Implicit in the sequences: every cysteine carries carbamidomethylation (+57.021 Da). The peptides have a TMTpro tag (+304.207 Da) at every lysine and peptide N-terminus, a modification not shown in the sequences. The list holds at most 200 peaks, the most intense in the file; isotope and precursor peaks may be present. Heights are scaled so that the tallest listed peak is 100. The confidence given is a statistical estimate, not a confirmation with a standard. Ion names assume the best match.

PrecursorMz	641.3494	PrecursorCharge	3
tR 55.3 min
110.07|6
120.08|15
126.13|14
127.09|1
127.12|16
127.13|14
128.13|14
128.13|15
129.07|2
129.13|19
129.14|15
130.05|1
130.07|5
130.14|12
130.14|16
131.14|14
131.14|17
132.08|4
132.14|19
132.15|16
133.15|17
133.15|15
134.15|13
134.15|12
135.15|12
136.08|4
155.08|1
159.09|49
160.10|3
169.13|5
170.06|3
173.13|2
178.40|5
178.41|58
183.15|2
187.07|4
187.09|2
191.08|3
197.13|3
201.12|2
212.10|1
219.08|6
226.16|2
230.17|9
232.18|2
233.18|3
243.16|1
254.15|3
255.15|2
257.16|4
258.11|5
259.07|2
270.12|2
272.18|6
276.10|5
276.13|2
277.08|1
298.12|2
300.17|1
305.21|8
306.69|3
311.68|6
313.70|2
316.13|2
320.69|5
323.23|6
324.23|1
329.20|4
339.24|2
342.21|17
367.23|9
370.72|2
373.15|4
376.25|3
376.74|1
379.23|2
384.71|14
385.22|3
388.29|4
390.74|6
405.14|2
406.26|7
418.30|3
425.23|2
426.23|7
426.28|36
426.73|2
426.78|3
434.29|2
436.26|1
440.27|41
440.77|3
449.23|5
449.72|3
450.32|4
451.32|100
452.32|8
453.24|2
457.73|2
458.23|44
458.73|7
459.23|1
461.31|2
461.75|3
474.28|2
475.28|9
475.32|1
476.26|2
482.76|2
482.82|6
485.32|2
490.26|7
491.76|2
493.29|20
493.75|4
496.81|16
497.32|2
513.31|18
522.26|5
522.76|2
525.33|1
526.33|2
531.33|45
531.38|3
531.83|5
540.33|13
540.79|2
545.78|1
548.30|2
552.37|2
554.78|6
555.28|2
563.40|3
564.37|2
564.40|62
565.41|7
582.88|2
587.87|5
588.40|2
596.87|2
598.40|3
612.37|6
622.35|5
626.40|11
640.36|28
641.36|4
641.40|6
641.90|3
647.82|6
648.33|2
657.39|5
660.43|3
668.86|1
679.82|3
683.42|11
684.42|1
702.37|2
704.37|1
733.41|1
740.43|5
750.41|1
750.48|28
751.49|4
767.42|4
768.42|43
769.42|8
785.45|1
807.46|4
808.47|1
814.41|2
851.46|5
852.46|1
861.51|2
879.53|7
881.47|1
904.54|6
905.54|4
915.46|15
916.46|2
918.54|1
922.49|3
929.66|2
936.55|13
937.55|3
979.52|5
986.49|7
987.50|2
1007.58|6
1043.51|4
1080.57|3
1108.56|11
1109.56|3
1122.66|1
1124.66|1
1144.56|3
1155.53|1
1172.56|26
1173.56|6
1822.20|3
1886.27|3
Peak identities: 120.08: immonium F, 126.13: reporter ion, 127.12: reporter ion, 127.13: reporter ion, 128.13: reporter ion, 128.13: reporter ion, 129.07: internal AG, 129.13: reporter ion, 129.14: reporter ion, 130.14: reporter ion, 130.14: reporter ion, 131.14: reporter ion, 131.14: reporter ion, 132.14: reporter ion, 132.15: reporter ion, 133.15: reporter ion, 133.15: reporter ion, 134.15: reporter ion, 134.15: reporter ion, 135.15: reporter ion, 159.09: immonium W, 160.10: immonium W iso1, 187.07: internal GE, 191.08: internal M(ox)A-CO, 219.08: internal M(ox)A, 258.11: internal AGE, 272.18: internal WL-CO, 276.10: internal QM(ox), 276.13: internal FQ, 298.12: internal EW-H2O, 300.17: internal WL, 305.21: whole tag, 316.13: internal EW, 367.23: y3-NH3^2, 373.15: internal GEW, 405.14: internal M(ox)AGE, 406.26: b1, 434.29: y1-NH3, 451.32: y1, 452.32: y1 iso1, 475.28: b2-H2O, 493.29: b2, 564.40: y2, 565.41: y2 iso1, 612.37: a3, 622.35: b3-H2O, 740.43: a4, 750.41: b4-H2O, 750.48: y3, 751.49: y3 iso1, 768.42: b4, 769.42: b4 iso1, 851.46: b5-CH4SO, 852.46: b5-CH4SO iso1, 861.51: y4-H2O, 879.53: y4, 915.46: b5, 916.46: b5 iso1, 918.54: y5-H2O, 922.49: b6-CH4SO, 936.55: y5, 937.55: y5 iso1, 979.52: b7-CH4SO, 986.49: b6, 987.50: b6 iso1, 1007.58: y6, 1043.51: b7, 1108.56: b8-CH4SO, 1109.56: b8-CH4SO iso1, 1144.56: a8, 1155.53: b8-NH3, 1172.56: b8, 1173.56: b8 iso1
Match: TSFQM(ox)AGEWLK 0.99
PTMs: oxidation on M5
Formula: C75[13C]14H138N16[15N]4O24S
Calculated mass: 1921.0265 Da
Precursor error: -0.0 ppm
Share of listed intensity explained: 55%
Source protein: Exportin-5 (XPO5, Q9HAV4)
Protein positions: 457-467
Taxon: Homo sapiens

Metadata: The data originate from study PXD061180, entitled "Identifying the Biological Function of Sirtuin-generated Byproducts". Species of origin: Homo sapiens. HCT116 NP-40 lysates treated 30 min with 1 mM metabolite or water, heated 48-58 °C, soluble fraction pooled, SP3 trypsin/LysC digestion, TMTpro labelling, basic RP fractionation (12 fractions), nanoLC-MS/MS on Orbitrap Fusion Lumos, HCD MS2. Recorded for this sample: strain: HCT116; material: cell lysate; extract: soluble fraction after 48-58 °C heat gradient; multiplexed treatments: water control, O-acetyl-ADP-ribose, ADP-ribose, nicotinamide, NAD, AMP (1 mM each). Protease: trypsin. The spectra come from Orbitrap Fusion Lumos, and fragmentation was by HCD.